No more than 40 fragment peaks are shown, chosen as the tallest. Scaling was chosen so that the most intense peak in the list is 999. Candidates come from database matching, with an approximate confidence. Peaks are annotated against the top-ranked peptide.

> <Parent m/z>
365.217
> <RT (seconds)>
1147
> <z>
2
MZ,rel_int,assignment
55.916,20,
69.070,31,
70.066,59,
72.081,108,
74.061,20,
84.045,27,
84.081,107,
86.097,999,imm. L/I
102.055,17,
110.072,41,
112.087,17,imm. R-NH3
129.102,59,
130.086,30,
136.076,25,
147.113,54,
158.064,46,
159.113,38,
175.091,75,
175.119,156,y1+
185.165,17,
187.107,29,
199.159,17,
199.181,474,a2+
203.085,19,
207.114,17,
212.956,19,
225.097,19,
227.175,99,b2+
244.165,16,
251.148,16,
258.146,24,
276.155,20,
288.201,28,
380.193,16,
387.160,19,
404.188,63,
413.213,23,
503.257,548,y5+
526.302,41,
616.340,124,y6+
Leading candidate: LLDAAAR
Posterior probability: 70%
Close rivals: anything else (confidence 30%)

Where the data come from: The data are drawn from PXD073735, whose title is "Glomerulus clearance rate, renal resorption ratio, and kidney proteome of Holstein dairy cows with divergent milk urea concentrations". The sample is from Bos taurus. Sample details: strain: German Holstein; material: kidney cortex and medulla; medium: total mixed ration, 15% crude protein. The digestion used trypsin. MS used: Q Exactive HF.